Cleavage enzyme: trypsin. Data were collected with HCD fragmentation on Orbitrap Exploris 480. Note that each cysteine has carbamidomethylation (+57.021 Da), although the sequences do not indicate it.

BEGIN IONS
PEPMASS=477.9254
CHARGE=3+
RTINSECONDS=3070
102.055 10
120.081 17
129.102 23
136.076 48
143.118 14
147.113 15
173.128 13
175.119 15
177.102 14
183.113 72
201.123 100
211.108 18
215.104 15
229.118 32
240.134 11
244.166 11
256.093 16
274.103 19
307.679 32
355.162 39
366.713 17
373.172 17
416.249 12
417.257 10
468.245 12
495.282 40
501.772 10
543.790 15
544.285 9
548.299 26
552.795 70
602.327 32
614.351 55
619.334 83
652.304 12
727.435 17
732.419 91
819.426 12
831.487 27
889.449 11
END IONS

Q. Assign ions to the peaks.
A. [(175.119, "y1"), (417.257, "y3"), (548.299, "y4"), (619.334, "y5"), (732.419, "y6"), (366.713, "y6++"), (831.487, "y7"), (416.249, "y7++"), (495.282, "y9++"), (552.795, "y10++"), (602.327, "y11++"), (229.118, "b2"), (543.790, "y10-H2O++"), (544.285, "y10-NH3++"), (211.108, "b2-H2O"), (102.055, "a1"), (201.123, "a2"), (215.104, "int VD"), (256.093, "int DGT-H2O"), (274.103, "int DGT"), (373.172, "int VDGT")]

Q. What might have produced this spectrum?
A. {"EVVDGTVIAMNKR": "99%"}

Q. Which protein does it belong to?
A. Small ribosomal subunit protein bS1 (BT_4345, Q89ZN2, Bacteroides thetaiotaomicron), residues 47 to 59; it is shared, with other genes numbering 7.